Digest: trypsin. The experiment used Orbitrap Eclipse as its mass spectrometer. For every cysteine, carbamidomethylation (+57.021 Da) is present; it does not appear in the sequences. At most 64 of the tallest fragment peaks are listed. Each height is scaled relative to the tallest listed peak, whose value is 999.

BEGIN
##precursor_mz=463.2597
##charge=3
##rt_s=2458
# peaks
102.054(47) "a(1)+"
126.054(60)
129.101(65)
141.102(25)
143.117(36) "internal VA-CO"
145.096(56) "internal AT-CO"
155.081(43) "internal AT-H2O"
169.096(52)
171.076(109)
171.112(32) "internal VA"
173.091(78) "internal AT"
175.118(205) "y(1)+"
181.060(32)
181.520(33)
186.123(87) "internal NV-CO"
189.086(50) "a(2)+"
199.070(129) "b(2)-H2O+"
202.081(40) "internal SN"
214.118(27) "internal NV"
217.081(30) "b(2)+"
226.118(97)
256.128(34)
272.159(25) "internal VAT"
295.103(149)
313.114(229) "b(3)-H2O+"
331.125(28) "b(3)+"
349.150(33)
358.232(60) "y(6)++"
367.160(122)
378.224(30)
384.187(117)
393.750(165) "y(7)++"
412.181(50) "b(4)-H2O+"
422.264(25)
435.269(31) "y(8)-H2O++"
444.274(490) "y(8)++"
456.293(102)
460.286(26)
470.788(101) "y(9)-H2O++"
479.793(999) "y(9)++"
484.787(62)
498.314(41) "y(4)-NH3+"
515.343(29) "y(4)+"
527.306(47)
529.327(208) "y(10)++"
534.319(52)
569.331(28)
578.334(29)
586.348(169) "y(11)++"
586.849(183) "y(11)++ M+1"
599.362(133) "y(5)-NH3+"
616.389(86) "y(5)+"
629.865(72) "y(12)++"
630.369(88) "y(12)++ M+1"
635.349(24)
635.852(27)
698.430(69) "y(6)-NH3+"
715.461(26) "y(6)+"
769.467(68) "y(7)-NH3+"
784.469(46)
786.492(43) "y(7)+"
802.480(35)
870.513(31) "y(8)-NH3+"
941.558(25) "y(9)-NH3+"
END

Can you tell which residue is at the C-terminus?
That is arginine (R).

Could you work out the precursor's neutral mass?
1386.757 Da, the result of (m/z minus 1.00728) times 3.

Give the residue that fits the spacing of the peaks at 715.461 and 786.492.
The interval measures 71.031 and matches alanine (A), residue mass 71.037.

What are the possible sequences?
ESNVATAVTALRR
Probability correct: 0.99

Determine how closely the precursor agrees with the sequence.
The theoretical value, m/z 463.2599, yields a relative error of -0.5 ppm.

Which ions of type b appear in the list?
b2 and b3.

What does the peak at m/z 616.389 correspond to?
m/z 616.389, ion y(5)+, the last 5 residues (TALRR), charge 1+.

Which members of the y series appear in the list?
y1, y4, y5, y6, y7, y8, y9, y10, y11 and y12.